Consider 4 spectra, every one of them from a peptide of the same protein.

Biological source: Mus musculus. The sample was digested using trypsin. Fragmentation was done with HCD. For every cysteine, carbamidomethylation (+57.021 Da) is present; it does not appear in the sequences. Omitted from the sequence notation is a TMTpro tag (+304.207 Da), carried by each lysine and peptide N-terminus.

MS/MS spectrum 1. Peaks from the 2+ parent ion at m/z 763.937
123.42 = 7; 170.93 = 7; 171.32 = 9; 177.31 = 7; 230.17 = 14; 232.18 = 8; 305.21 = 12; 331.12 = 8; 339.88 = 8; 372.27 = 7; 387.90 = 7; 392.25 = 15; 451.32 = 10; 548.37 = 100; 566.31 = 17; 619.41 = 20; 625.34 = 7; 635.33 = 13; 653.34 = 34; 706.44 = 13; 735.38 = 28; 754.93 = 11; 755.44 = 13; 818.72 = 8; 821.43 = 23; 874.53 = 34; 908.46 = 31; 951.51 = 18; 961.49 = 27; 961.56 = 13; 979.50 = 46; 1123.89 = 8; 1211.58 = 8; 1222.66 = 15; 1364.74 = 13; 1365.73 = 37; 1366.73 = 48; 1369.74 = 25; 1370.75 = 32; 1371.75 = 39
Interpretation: SSSSPASAPK
Confidence: 0.99
Alternatives: none found
Assigned peaks:
  305.21 whole tag
  392.25 b1
  451.32 y1
  548.37 y2
  566.31 b3
  619.41 y3
  635.33 b4-H2O
  653.34 b4
  706.44 y4
  754.93 parent-H2O^2
  755.44 parent-H2O^2+i
  821.43 b6
  874.53 y6
  908.46 b7
  951.51 a8
  961.49 b8-H2O
  961.56 y7
  979.50 b8

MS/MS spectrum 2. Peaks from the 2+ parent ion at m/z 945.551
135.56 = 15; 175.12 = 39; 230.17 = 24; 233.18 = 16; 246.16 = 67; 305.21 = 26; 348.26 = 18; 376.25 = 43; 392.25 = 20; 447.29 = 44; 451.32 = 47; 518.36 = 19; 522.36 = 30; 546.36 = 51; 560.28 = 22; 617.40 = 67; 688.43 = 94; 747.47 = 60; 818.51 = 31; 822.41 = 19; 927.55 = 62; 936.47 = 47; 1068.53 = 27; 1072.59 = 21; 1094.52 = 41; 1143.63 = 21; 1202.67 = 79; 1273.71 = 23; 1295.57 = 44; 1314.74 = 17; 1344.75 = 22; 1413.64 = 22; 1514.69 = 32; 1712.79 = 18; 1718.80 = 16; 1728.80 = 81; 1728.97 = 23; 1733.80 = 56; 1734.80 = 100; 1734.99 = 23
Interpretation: AAVAAPATDAPQAK
Confidence: 0.99
Alternatives: none found
Assigned peaks:
  305.21 whole tag
  348.26 a1
  376.25 b1
  447.29 b2
  451.32 y1
  518.36 a3
  522.36 y2
  546.36 b3
  617.40 b4
  688.43 b5
  747.47 y4
  818.51 y5
  1072.59 b9
  1143.63 b10
  1202.67 y9
  1273.71 y10
  1344.75 y11

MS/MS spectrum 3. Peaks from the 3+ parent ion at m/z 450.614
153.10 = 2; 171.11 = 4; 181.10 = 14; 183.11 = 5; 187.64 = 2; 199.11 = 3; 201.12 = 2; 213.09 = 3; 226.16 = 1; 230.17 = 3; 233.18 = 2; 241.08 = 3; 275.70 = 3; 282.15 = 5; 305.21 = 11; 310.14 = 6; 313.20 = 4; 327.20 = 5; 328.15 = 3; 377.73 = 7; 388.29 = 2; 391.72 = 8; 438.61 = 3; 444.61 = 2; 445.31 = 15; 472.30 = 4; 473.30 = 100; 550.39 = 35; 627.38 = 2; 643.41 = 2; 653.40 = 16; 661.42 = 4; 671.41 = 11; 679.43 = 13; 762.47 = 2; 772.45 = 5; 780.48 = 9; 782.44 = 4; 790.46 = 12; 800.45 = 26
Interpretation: PAPTEVK
Confidence: 0.98
Alternatives: none found
Assigned peaks:
  171.11 int(PT-CO)
  181.10 int(PT-H2O)
  199.11 int(PT)
  226.16 y1^2
  275.70 y2^2
  305.21 whole tag
  310.14 int(PTE-H2O)
  328.15 int(PTE)
  444.61 parent-H2O^3
  445.31 a2
  473.30 b2
  550.39 y2
  643.41 a4
  653.40 b4-H2O
  661.42 y3-H2O
  671.41 b4
  679.43 y3
  762.47 y4-H2O
  772.45 a5
  780.48 y4
  782.44 b5-H2O
  800.45 b5

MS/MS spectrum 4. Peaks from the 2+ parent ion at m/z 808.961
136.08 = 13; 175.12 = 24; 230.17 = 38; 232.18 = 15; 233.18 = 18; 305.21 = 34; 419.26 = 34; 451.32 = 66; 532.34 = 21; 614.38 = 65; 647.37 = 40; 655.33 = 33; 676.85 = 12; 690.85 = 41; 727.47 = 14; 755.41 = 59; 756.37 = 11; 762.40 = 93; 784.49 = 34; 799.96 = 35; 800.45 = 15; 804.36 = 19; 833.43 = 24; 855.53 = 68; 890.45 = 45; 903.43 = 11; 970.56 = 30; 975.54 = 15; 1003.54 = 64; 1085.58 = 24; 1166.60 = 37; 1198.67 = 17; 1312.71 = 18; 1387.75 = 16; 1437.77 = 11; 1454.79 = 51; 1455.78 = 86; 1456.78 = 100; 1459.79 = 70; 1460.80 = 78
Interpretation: NIDDAGIYK
Confidence: 0.99
Alternatives: none found
Assigned peaks:
  136.08 imm. Y
  305.21 whole tag
  419.26 b1
  451.32 y1
  532.34 b2
  614.38 y2
  647.37 b3
  727.47 y3
  762.40 b4
  784.49 y4
  799.96 parent-H2O^2
  800.45 parent-NH3^2
  833.43 b5
  855.53 y5
  890.45 b6
  970.56 y6
  975.54 a7
  1003.54 b7
  1085.58 y7
  1166.60 b8
  1198.67 y8

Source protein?
Neural cell adhesion molecule 1 (Ncam1, P13595).

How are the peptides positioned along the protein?
NIDDAGIYK (87-95), SSSSPASAPK (884-893), AAVAAPATDAPQAK (961-974), PAPTEVK (1093-1099).

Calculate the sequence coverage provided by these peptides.
Residue count: 40 covered of 1115 total (4%).